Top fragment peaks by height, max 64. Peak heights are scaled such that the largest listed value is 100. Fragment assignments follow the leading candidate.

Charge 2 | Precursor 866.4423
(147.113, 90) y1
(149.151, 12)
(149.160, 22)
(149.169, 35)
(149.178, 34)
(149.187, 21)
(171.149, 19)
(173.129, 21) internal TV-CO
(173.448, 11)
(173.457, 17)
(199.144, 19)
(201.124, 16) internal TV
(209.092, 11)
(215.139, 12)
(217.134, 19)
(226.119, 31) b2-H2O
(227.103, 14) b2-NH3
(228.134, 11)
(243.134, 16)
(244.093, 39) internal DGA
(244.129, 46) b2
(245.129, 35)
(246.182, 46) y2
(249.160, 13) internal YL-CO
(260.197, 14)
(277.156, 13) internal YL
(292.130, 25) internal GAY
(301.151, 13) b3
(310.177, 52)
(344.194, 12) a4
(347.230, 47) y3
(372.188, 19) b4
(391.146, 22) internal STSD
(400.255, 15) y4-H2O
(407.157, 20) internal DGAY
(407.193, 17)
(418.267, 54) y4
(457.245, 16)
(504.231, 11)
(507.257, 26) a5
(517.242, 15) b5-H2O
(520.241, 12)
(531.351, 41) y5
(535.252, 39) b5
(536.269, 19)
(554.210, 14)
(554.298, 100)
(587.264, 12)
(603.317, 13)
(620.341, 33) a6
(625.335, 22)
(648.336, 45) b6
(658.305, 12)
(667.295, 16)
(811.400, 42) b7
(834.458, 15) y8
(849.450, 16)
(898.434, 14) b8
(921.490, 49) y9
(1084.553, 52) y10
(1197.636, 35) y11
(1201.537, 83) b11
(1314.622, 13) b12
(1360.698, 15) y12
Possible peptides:
* KDGAYLYSTSDIATVK 0.99
Mods: none | Calculated mass: 1730.8727 Da | Mass error: -1.5 ppm | Matched intensity: 63% | Cleavages seen: 12 of 15 | Source protein: Arginine--tRNA ligase (argS, Q8RG14) | Taxon: Fusobacterium nucleatum | Neutral mass: 1730.870 Da

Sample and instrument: This sample is of Fusobacterium nucleatum subsp. nucleatum ATCC 23726 origin. Sample conditions: strain: ATCC 23726; material: cells; genome: NZ_CP028109.1. Cleaved with trypsin. Instrument used: Orbitrap Fusion. Fragmentation used: HCD.